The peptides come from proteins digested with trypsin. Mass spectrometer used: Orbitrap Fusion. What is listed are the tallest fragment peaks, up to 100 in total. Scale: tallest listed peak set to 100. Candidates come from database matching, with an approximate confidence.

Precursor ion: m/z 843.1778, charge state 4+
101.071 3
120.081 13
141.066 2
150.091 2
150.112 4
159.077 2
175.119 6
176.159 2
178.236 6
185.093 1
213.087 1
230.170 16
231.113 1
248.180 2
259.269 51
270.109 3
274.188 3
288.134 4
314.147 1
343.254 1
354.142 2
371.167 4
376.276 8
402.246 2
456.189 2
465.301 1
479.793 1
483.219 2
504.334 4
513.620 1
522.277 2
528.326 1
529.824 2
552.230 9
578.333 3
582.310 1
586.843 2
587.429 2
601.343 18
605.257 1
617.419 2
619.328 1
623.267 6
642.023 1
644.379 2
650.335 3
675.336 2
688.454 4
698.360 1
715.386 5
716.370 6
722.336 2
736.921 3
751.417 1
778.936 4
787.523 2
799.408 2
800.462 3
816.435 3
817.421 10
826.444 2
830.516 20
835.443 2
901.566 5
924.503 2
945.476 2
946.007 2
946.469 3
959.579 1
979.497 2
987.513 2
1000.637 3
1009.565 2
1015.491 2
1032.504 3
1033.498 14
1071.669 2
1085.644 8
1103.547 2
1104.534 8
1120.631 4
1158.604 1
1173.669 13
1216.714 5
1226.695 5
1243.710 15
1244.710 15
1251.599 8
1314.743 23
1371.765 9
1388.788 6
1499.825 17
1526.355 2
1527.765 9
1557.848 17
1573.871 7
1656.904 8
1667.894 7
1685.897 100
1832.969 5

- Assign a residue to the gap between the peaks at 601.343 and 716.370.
  They sit 115.027 apart, and that matches aspartate (D) (residue mass 115.027).

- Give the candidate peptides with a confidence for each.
  [TMT6plex]-K[TMT6plex]QNQQSAAGQGQFGTEFASETDAQQVR (secure, 99%)

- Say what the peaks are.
  101.071  imm(Q)
120.081  imm(F)
175.119  y1
230.170  whole tag
274.188  y2
314.147  int QGQ
371.167  int QNQ
402.246  y3
578.333  b6-NH3++
586.843  b6++
587.429  b1
601.343  y5
698.360  y6-H2O
716.370  y6
778.936  b11++
799.408  y7-H2O
817.421  y7
946.469  y8
1015.491  y9-H2O
1033.498  y9
1085.644  b5
1104.534  y10
1226.695  b7-NH3
1243.710  b7
1244.710  b7 13C
1251.599  y11
1314.743  b8
1371.765  b9
1499.825  b10
1667.894  b12-NH3

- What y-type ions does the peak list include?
  y1, y2, y3, y5, y6, y7, y8, y9, y10 and y11.

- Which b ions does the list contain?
  b1, b5, b6, b7, b8, b9, b10 and b11.